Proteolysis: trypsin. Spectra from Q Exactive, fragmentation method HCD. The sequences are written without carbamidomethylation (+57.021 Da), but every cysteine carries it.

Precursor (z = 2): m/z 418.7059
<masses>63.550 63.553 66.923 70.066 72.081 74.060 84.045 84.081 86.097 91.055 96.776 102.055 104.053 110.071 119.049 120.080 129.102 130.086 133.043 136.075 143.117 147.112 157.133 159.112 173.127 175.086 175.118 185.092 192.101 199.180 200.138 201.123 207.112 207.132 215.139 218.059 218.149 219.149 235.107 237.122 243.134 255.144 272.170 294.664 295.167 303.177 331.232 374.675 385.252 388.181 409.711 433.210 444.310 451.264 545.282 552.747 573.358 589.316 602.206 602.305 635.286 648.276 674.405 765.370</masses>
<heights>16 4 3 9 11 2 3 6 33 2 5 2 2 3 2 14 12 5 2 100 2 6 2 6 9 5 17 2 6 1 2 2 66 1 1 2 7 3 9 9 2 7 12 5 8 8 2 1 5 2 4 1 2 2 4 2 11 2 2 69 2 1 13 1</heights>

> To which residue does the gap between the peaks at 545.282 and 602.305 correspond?
Delta = 57.023; match: glycine (G) (residue mass 57.021).

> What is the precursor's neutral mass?
Neutral mass: 835.397 Da; formula: (m/z − 1.00728) × 2.

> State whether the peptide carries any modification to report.
No, nothing to report.

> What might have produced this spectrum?
AYGCIPR
Certainty: 99%

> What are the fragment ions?
y1+ 175.12
y2+ 272.17
y3+ 385.25
y4+ 545.28
y5+ 602.31
y6+ 765.37
b2+ 235.11
y2-NH3+ 255.14
y6-NH3++ 374.68
a2+ 207.11
internal GC 218.06
Imm-P 70.07
Imm-L/I 86.10
Imm-C(cam) 133.04
Imm-Y 136.08

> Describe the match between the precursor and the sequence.
Calculated m/z: 418.7078; error: -4.6 ppm.

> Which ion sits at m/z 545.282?
Assignment for m/z 545.282: y4+, i.e. the last 4 residues (CIPR), charge 1+.

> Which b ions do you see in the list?
b2.

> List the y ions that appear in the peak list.
y1, y2, y3, y4, y5 and y6.